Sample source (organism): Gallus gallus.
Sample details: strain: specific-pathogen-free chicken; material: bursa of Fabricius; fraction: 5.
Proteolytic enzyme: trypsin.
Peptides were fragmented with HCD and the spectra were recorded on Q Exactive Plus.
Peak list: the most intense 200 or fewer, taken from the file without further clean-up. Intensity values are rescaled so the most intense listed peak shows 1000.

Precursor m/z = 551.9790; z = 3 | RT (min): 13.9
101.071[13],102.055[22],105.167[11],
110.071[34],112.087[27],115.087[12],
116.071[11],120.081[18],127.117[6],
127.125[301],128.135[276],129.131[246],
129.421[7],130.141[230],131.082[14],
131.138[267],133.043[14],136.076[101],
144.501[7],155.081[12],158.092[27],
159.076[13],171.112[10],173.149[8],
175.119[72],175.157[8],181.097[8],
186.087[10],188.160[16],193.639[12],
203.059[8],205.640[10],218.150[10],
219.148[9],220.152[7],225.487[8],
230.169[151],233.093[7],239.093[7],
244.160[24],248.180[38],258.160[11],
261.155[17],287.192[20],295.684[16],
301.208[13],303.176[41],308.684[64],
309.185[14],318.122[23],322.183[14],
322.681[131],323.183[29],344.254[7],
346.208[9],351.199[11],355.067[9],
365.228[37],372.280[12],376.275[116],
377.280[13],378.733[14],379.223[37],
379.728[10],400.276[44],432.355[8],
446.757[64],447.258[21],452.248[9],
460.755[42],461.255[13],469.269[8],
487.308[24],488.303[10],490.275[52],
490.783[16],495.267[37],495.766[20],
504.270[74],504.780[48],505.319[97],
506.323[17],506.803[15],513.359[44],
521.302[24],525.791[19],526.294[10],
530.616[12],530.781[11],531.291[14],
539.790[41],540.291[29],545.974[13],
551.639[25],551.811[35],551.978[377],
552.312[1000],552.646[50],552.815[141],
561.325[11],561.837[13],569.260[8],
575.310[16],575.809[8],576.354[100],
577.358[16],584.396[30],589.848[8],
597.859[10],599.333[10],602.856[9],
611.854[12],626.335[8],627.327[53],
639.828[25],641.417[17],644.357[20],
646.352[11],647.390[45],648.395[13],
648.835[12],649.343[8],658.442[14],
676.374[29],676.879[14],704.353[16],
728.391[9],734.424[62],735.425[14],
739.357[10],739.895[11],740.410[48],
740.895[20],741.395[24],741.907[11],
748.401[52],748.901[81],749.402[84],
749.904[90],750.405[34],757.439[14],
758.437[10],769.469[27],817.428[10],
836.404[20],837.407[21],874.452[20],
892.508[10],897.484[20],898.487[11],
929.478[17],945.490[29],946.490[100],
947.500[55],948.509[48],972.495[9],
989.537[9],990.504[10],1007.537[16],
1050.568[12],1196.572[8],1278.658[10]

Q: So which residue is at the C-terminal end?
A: K (lysine).

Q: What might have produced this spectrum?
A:
  (+229.16)-REEIYSAAEK(+229.16) (prob. 99%)

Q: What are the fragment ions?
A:
- precursor^3, 551.978
- tag reporter, 127.125
- tag reporter, 128.135
- tag reporter, 131.138
- tag reporter, 129.131
- tag reporter, 130.141
- whole tag, 230.169
- b3^2, 322.681
- y1, 376.275
- immonium Y, 136.076
- y3, 576.354
- y2, 505.319
- b6^2, 504.270
- y5, 734.424
- b3-17, 627.327
- b4-17, 740.410
- y4, 647.390
- b5^2, 460.755
- b7^2, 539.790
- b6-18^2, 495.267
- b4^2, 379.223
- b3^2 iso1, 323.183
- b7^2 iso1, 540.291
- immonium R-17, 112.087
- b9^2, 639.828
- y2-18, 487.308
- y2-18^2, 244.160
- immonium E, 102.055
- y6, 897.484
- b6-18^2 iso1, 495.766
- b3, 644.357
- y2 iso1, 506.323
- y3 iso1, 577.358
- b6, 1007.537
- b8^2, 575.310
- b4, 757.439
- y5 iso1, 735.425
- y1 iso1, 377.280
- precursor-18^3, 545.974
- b5^2 iso1, 461.255
- y4 iso1, 648.395
- b1^2, 193.639
- y6 iso1, 898.487
- b2^2, 258.160
- b7-18^2, 530.781
- b9, 1278.658
- b4 iso1, 758.437
- b6-17, 990.504
- b4^2 iso1, 379.728
- b8^2 iso1, 575.809

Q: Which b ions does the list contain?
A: b1, b2, b3, b4, b5, b6, b7, b8 and b9.

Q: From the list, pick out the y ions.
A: y1, y2, y3, y4, y5 and y6.

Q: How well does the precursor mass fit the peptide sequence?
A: Since the calculated m/z is 551.9786, the error works out to +0.7 ppm.